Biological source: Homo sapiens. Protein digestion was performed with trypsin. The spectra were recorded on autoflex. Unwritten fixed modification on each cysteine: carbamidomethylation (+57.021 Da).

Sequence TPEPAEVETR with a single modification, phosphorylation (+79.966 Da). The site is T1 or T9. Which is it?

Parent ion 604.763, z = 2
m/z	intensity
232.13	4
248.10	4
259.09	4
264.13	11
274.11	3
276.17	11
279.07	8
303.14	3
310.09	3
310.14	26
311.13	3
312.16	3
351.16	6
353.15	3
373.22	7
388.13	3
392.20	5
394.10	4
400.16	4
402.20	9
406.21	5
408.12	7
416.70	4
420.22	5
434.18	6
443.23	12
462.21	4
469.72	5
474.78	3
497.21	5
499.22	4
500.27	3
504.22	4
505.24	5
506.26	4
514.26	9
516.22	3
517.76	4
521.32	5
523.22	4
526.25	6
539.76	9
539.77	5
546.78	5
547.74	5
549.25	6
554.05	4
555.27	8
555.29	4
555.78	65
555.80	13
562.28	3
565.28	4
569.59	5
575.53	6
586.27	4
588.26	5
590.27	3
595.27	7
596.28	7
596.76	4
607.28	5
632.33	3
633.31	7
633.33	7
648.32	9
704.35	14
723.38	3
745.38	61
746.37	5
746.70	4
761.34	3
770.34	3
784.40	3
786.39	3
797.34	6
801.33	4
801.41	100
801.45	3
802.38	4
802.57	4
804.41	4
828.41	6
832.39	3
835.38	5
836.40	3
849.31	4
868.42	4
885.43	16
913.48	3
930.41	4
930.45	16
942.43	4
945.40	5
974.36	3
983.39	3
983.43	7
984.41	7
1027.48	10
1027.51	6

Fits T1, not T9: y6 at 704.35, y7 at 801.41 and y8 at 930.45. The modified residue is T1: T[Phospho]PEPAEVETR.

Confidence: high, 99%
Annotated peaks: 801.41 -> y7 | 555.78 -> p-H3PO4 2+ | 310.14 -> b3-H3PO4 | 930.45 -> y8 | 704.35 -> y6 | 276.17 -> y2 | 514.26 -> y9 2+ | 408.12 -> b3 | 633.33 -> y5 | 526.25 -> int PAEVE | 1027.51 -> y9 | 392.20 -> y7-H2O 2+ | 835.38 -> b8-H3PO4 | 505.24 -> y9-H2O 2+ | 607.28 -> b6-H3PO4 | 784.40 -> y7-NH3